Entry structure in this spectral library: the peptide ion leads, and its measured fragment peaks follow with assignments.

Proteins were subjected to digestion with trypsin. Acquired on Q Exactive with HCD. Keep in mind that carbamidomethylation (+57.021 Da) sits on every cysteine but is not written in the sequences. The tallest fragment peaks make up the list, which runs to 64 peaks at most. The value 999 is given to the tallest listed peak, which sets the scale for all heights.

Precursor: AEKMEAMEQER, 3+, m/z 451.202
96.953 -> 268
98.984 -> 189
101.071 -> 216 (Imm-Q)
102.055 -> 592 (Imm-E)
104.053 -> 635 (Imm-M)
110.071 -> 161
115.086 -> 76
120.080 -> 87
127.086 -> 76
129.065 -> 182
129.102 -> 868
130.086 -> 172
136.075 -> 352
143.117 -> 83
147.112 -> 313
155.081 -> 90
158.092 -> 71 (y1-NH3)
171.076 -> 67
173.091 -> 331 (a2)
173.128 -> 211
175.118 -> 999 (y1)
178.052 -> 284
183.111 -> 67
187.107 -> 75
195.076 -> 166
200.139 -> 74
201.086 -> 323 (b2)
201.122 -> 378
208.952 -> 82
210.025 -> 91
210.950 -> 91
213.085 -> 169
215.138 -> 270
231.096 -> 200
240.096 -> 151
241.081 -> 230
243.133 -> 80
249.156 -> 72
259.092 -> 178
259.138 -> 76
274.186 -> 559
304.162 -> 93 (y2)
403.228 -> 417
415.196 -> 73 (y3-NH3)
432.215 -> 298 (y3)
460.218 -> 167 (b4)
514.258 -> 238
517.270 -> 256
531.284 -> 640
543.254 -> 86 (y4-H2O)
559.321 -> 78
561.259 -> 486 (y4)
644.374 -> 332
645.369 -> 83
660.294 -> 164 (b6)
662.332 -> 186
675.356 -> 73
688.363 -> 73
692.299 -> 184 (y5)
703.368 -> 86
715.343 -> 68
791.376 -> 298
803.376 -> 66
1366.440 -> 70
Conf.: 99%

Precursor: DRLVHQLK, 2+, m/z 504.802
70.066 -> 309
72.081 -> 83 (Imm-V)
73.047 -> 61
74.061 -> 66
84.045 -> 342 (Imm-Q-NH3)
84.081 -> 543 (Imm-K-NH3)
85.011 -> 54
86.097 -> 662 (Imm-L/I)
87.044 -> 45
92.017 -> 94
96.792 -> 84
101.071 -> 709 (Imm-Q)
102.055 -> 65
110.072 -> 342 (Imm-H)
115.021 -> 178
129.102 -> 881 (y1-H2O)
130.087 -> 314 (y1-NH3)
131.081 -> 45
133.043 -> 51
143.118 -> 54
147.113 -> 583 (y1)
149.045 -> 278
158.093 -> 58
160.043 -> 157
167.056 -> 480
167.092 -> 70
173.128 -> 48
175.119 -> 296
178.053 -> 588
179.037 -> 80
187.144 -> 295
192.014 -> 46
201.124 -> 79
202.107 -> 49
210.025 -> 197
239.096 -> 56
242.186 -> 57 (y2-H2O)
255.108 -> 74 (b2-NH3)
260.197 -> 226 (y2)
266.124 -> 73
272.135 -> 57 (b2)
278.051 -> 63
281.051 -> 48
297.684 -> 51
299.062 -> 763
301.058 -> 85
303.154 -> 157
311.177 -> 253 (b5(2+))
319.691 -> 559
344.977 -> 183
345.975 -> 59
359.027 -> 72
361.208 -> 253
370.243 -> 63 (y3-H2O)
371.229 -> 64 (y3-NH3)
375.206 -> 999 (b6(2+))
417.752 -> 64
447.286 -> 185 (y7(2+))
456.285 -> 45
484.287 -> 196 (b4)
621.348 -> 598 (b5)
749.399 -> 181 (b6)
751.316 -> 60
937.756 -> 46
Conf.: 95%

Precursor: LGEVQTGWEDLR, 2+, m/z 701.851
101.071 -> 61 (Imm-Q)
102.055 -> 131 (Imm-E)
110.071 -> 102
113.108 -> 127
115.022 -> 63
120.081 -> 182
129.102 -> 574
130.087 -> 149
141.102 -> 314
143.118 -> 82 (a2)
147.113 -> 184
160.043 -> 120
169.097 -> 999
171.113 -> 312 (b2)
175.119 -> 196 (y1)
176.020 -> 93
178.053 -> 981
179.038 -> 389
183.113 -> 119
186.124 -> 961
187.072 -> 133
199.108 -> 64
201.123 -> 375
202.107 -> 81
210.025 -> 632
211.009 -> 228
227.102 -> 91
228.135 -> 98
234.145 -> 286
236.176 -> 67
260.041 -> 88
262.057 -> 72
282.181 -> 125
284.124 -> 63
284.187 -> 75
286.139 -> 89
288.203 -> 483 (y2)
300.155 -> 312 (b3)
305.182 -> 175
310.175 -> 122
341.147 -> 198
371.228 -> 76
385.059 -> 69
397.208 -> 166
418.265 -> 125
426.233 -> 82
454.229 -> 192
531.351 -> 60
539.320 -> 74
550.290 -> 63
567.316 -> 145
585.849 -> 108
681.394 -> 84
752.429 -> 60
775.373 -> 213 (y6)
867.450 -> 67
868.462 -> 109
876.420 -> 242 (y7)
984.570 -> 194
985.574 -> 426
986.592 -> 194
987.440 -> 95
1004.479 -> 172 (y8)
1103.546 -> 84 (y9)
Conf.: 99%

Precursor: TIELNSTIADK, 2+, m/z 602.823
84.044 -> 87 (Imm-E-H2O)
84.081 -> 93 (Imm-K-NH3)
86.096 -> 664 (Imm-L/I)
92.016 -> 43
101.071 -> 337
102.055 -> 70 (Imm-E)
110.071 -> 125
120.080 -> 42
129.102 -> 231 (y1-H2O)
130.085 -> 57 (y1-NH3)
136.075 -> 79
141.102 -> 55
143.117 -> 100
147.112 -> 123 (y1)
169.096 -> 83
175.118 -> 112
178.052 -> 82
185.091 -> 54
187.143 -> 999 (a2)
197.127 -> 62 (b2-H2O)
200.138 -> 38 (internal-LN-CO)
204.133 -> 80
210.024 -> 57
215.138 -> 274 (b2)
216.097 -> 48
223.154 -> 44
226.117 -> 68
228.133 -> 43 (internal-LN)
230.112 -> 134
238.119 -> 39
240.133 -> 54
242.148 -> 160
244.126 -> 40 (y2-H2O)
251.149 -> 38
256.127 -> 49
257.122 -> 40
258.107 -> 58
265.958 -> 45
289.186 -> 42
309.154 -> 69
333.174 -> 91 (y3)
344.180 -> 61 (b3)
354.667 -> 62
356.154 -> 48
363.671 -> 37
398.201 -> 40
446.259 -> 53 (y4)
474.264 -> 66
545.305 -> 76
611.272 -> 84
629.281 -> 44
634.341 -> 43 (y6)
644.371 -> 39
659.347 -> 58
715.404 -> 111
745.416 -> 116
748.382 -> 76 (y7)
772.425 -> 42
786.442 -> 73
858.495 -> 89
861.461 -> 73 (y8)
958.517 -> 45
959.506 -> 41
990.504 -> 137 (y9)
Conf.: 99%

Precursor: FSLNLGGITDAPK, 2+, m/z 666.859
96.956 -> 73
113.060 -> 71
120.080 -> 999 (Imm-F)
129.102 -> 180 (y1-H2O)
143.117 -> 83
147.112 -> 149 (y1)
162.090 -> 131
167.055 -> 123
171.064 -> 210
173.127 -> 192 (internal-SL-CO)
178.052 -> 203
183.112 -> 80 (internal-SL-H2O)
200.138 -> 250 (internal-LN-CO)
201.122 -> 177 (internal-SL)
207.112 -> 465 (a2)
210.024 -> 122
211.095 -> 102
217.096 -> 231 (b2-H2O)
225.041 -> 97
226.154 -> 151 (y2-H2O)
228.133 -> 467 (internal-LN)
229.106 -> 301
235.106 -> 400 (b2)
239.094 -> 125
244.164 -> 790 (y2)
249.075 -> 103
261.124 -> 103
283.113 -> 65
285.008 -> 46
286.201 -> 46
293.064 -> 119
301.127 -> 174
315.164 -> 145 (internal-SLN)
315.201 -> 322 (y3)
330.179 -> 200 (b3-H2O)
333.095 -> 99
350.169 -> 204
351.105 -> 91
355.067 -> 85
359.026 -> 630
379.098 -> 131
397.108 -> 140
399.200 -> 45
417.210 -> 74
430.226 -> 108 (y4)
437.140 -> 112
439.155 -> 134
455.150 -> 180
473.164 -> 47
487.248 -> 46
497.197 -> 85
513.193 -> 209
530.295 -> 102
531.274 -> 227 (y5)
571.235 -> 85
573.246 -> 124
575.229 -> 74
589.245 -> 103
633.272 -> 73
647.284 -> 73
701.378 -> 182 (y7)
758.400 -> 869 (y8)
871.484 -> 282 (y9)
985.526 -> 249 (y10)
Conf.: 99%

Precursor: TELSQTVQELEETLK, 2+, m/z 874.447
129.101 -> 45 (y1-H2O)
130.085 -> 38 (y1-NH3)
147.112 -> 56 (y1)
175.118 -> 37
201.121 -> 106 (internal-LS)
203.102 -> 430 (a2)
212.100 -> 39 (internal-QT-H2O)
213.086 -> 36 (b2-H2O)
216.096 -> 118 (internal-SQ)
225.109 -> 36
230.111 -> 35 (internal-QT)
231.074 -> 49
231.096 -> 999 (b2)
240.096 -> 27 (internal-QE-H2O)
242.149 -> 112
243.130 -> 33
255.084 -> 40
258.107 -> 38 (internal-QE)
259.092 -> 44 (internal-EE)
263.139 -> 273
266.151 -> 37
270.205 -> 49
299.133 -> 58 (internal-SQT-H2O)
311.173 -> 26 (internal-LSQ-H2O)
313.931 -> 29
317.146 -> 26 (internal-SQT)
326.170 -> 61 (b3-H2O)
329.180 -> 37 (internal-LSQ)
334.177 -> 196
344.180 -> 65 (b3)
352.187 -> 296
353.182 -> 104 (internal-QEL-H2O)
361.243 -> 53 (y3)
362.118 -> 32
371.189 -> 52 (internal-QEL)
413.201 -> 34 (b4-H2O)
419.242 -> 39
430.226 -> 47 (internal-LSQT)
458.221 -> 35 (internal-ELSQ)
490.285 -> 57 (y4)
543.186 -> 35
552.221 -> 35
619.328 -> 48 (y5)
628.269 -> 36
655.642 -> 27
665.248 -> 39
732.412 -> 119 (y6)
733.405 -> 38
762.351 -> 32
861.455 -> 47 (y7)
961.508 -> 31
972.480 -> 37 (y8-NH3)
973.496 -> 43
989.513 -> 179 (y8)
1088.581 -> 130 (y9)
1189.624 -> 140 (y10)
1317.658 -> 40
1337.396 -> 48
1366.357 -> 40
1386.705 -> 38 (y12-H2O)
1404.713 -> 177 (y12)
1563.367 -> 32
1567.733 -> 98
1763.445 -> 30
Conf.: 99%